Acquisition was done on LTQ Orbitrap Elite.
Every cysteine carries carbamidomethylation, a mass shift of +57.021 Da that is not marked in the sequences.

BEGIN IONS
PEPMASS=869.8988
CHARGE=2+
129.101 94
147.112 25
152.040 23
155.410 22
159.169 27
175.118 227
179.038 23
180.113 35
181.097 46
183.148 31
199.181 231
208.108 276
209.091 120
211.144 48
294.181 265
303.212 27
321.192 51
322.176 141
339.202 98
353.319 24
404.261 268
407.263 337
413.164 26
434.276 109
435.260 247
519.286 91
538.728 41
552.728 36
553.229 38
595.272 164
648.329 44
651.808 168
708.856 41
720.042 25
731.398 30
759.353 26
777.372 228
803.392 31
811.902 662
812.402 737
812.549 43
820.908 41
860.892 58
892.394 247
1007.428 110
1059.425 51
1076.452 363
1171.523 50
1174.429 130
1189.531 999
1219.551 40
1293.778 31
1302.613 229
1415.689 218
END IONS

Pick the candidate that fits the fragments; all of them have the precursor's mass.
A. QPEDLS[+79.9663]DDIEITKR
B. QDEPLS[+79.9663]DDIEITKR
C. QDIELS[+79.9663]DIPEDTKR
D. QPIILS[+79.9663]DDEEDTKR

Answer: D, QPIILS[+79.9663]DDEEDTKR. The counts of b and y ions that match are 3 for A, 3 for B, 5 for C and 10 for D.

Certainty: 99%
Peak labels: 175.12 = y1, 183.15 = int(PI-CO), 208.11 = b2-H2O, 209.09 = b2-NH3, 211.14 = int(PI), 303.21 = y2, 321.19 = b3-H2O, 322.18 = b3-NH3, 339.20 = b3, 404.26 = y3, 434.28 = b4-H2O, 435.26 = b4-NH3, 519.29 = y4, 538.73 = y9-H3PO4^2+, 595.27 = y10-H3PO4^2+, 648.33 = y5, 651.81 = y11-H3PO4^2+, 759.35 = y6-H2O, 777.37 = y6, 820.91 = precursor-H3PO4^2+, 860.89 = precursor-H2O^2+, 892.39 = y7, 1007.43 = y8, 1076.45 = y9-H3PO4, 1174.43 = y9, 1189.53 = y10-H3PO4, 1302.61 = y11-H3PO4, 1415.69 = y12-H3PO4